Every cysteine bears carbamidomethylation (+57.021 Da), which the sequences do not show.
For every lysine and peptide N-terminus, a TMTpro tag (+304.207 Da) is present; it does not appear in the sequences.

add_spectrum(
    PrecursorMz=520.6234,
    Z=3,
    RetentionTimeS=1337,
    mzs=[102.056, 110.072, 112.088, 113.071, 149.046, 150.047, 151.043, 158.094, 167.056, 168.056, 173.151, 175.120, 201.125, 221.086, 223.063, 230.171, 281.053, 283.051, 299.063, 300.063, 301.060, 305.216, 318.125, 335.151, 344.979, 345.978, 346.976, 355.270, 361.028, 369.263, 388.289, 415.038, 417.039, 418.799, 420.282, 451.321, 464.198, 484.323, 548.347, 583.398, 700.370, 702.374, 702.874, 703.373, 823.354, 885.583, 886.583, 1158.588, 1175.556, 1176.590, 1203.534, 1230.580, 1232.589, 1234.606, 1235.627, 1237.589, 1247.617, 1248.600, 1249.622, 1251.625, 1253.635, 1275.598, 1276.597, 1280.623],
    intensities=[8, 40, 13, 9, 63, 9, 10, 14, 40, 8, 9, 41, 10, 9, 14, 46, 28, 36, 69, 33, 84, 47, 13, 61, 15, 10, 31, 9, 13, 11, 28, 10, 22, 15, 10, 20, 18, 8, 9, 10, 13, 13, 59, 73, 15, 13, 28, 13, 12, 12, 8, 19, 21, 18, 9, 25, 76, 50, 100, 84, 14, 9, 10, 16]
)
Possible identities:
#1 KVMEECR, 90%
Precursor mass error: +1.7 ppm
Bonds covered: 6 of 6
Protein's organism: Mus musculus
Residues the ladder does not order: none
Peak identities: 102.056 immonium E | 112.088 immonium R-NH3 | 158.094 y1-NH3 | 175.120 y1 | 305.216 tag ion | 318.125 y2-NH3 | 335.151 y2 | 369.263 b1 2+ | 418.799 b2 2+ | 464.198 y3 | 484.323 b3 2+ | 823.354 y6

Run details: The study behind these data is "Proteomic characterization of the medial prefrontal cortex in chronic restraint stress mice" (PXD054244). The sample is from Mus musculus. Experimental condition: material: medial prefrontal cortex. Digestion enzyme: trypsin. Instrument of acquisition: Orbitrap Fusion Lumos.